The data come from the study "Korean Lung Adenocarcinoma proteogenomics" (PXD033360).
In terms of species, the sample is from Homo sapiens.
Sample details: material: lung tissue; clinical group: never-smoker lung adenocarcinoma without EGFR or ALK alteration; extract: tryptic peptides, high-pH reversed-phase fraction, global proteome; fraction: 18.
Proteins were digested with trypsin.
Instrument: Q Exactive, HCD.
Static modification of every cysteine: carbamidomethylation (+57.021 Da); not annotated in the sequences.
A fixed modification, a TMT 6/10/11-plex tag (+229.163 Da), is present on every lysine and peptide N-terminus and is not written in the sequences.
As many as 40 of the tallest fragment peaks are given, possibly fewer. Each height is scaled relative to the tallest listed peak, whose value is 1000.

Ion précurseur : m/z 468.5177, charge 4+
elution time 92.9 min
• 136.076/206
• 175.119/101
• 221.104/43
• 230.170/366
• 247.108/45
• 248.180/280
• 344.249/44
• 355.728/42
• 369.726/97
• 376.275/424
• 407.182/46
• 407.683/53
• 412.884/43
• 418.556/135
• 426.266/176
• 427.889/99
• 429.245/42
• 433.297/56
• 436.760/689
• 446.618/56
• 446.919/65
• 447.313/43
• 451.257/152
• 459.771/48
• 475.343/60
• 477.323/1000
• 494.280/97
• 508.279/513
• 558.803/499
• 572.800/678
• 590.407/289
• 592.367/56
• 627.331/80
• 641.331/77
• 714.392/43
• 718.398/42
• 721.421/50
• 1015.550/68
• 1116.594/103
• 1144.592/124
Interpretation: RGPPTYNEHITK
Confidence in the match: secure
Modified residues: only the fixed ones
Formula: C78[13C]8H137N21[15N]2O23
Calculated monoisotopic mass: 1870.0467 Da
Backbone bonds with an ion: 7 of 11
From protein: Citron Rho-interacting kinase (CIT, O14578)
Taxon: Homo sapiens
Peak annotations: Y immonium 136.076, whole tag 230.170, b5^2 369.726, y1 376.275, b2-NH3 426.266, b9^3 427.889, b6^2 451.257, y2 477.323, b7^2 508.279, y7-NH3^2 558.803, b8^2 572.800, y3 590.407, b9^2 641.331, b5-NH3 721.421, b7 1015.550, y7-NH3 1116.594, b8 1144.592